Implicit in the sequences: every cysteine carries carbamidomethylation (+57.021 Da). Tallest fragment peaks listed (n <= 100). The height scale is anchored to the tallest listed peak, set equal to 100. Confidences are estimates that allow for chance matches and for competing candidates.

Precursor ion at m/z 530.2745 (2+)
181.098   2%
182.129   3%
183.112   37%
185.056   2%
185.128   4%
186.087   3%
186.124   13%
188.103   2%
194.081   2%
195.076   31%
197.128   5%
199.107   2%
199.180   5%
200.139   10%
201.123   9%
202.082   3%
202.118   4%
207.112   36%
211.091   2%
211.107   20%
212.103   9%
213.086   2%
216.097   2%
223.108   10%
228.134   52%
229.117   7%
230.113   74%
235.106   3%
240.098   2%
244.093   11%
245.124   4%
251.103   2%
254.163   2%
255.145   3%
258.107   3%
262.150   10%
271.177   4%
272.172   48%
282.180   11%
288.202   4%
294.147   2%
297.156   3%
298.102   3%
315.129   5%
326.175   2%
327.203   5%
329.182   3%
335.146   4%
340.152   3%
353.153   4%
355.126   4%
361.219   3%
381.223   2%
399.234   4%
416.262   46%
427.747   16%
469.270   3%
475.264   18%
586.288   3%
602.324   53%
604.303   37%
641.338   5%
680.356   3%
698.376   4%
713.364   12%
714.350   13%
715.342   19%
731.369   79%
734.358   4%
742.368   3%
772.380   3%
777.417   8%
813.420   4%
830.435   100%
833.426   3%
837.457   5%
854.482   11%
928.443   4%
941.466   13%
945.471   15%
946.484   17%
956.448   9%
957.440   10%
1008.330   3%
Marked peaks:
  288.202 y2+
  416.262 y3+
  602.324 y5+
  731.369 y6+
  830.435 y7+
  230.113 b2+
  329.182 b3+
  271.177 y2-NH3+
  399.234 y3-NH3+
  713.364 y6-H2O+
  941.466 y8-NH3+
  212.103 b2-H2O+
  213.086 b2-NH3+
  202.118 a2+
  200.139 int. QV-CO
  201.123 int. VE-CO
  211.107 int. VE-H2O
  216.097 int. DQ-CO
  228.134 int. QV
  229.117 int. VE
  244.093 int. DQ
  315.129 int. ADQ
First choice: TQVEADQLR (prob. 99%)
Mass error: -1.1 ppm | Share of listed intensity explained: 51% | Bond coverage: 5 of 8 | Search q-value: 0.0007 | Source protein: Uncharacterized protein (LMXM_18_1360, E9ARS0) | Position in protein: 627-635 | Measured neutral mass: 1058.534 Da

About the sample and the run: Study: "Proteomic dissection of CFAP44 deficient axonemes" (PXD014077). Species of origin: Leishmania mexicana MHOM/GT/2001/U1103. Sample details: strain: MHOM/GT/2001/U1103 Cas9 T7; material: flagellar skeletons (axonemes) of promastigotes; genotype: parental (Cas9 T7); extract: detergent- and salt-insoluble flagellar skeleton fraction. The proteins had been digested by trypsin. These are HCD spectra acquired on Q Exactive.